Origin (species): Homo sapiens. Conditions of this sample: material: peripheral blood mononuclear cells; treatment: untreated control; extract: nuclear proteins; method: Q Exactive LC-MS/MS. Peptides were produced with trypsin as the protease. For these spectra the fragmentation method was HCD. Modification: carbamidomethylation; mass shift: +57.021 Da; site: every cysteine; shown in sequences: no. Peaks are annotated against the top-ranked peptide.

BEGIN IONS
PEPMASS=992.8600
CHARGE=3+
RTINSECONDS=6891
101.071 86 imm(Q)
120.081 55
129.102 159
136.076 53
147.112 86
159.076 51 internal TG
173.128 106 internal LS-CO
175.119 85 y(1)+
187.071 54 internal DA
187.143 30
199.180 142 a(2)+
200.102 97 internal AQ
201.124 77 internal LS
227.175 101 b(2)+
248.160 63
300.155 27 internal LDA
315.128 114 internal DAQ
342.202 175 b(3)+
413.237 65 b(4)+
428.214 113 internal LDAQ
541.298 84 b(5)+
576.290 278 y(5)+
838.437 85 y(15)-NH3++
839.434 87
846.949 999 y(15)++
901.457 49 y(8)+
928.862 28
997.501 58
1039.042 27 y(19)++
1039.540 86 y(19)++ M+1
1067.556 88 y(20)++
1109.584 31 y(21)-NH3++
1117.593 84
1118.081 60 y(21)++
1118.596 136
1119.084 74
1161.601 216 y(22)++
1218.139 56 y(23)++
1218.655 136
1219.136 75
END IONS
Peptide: LLDAQLSTGGIVDPSKSHRVPLDVACAR picked at isotope +1
Match probability: 85%
Also possible: something else - 15%
Modified residues: only the fixed ones; Molecular formula: C127H215N39O41S; Calculated monoisotopic mass: 2974.5658 Da; Bond coverage: 12 of 27; Protein: Plectin (PLEC, Q15149); Measured neutral mass: 2975.558 Da (M+1 peak); Stretches of unproven order: G10-D13, P14-V20, P21-D23, V24-A27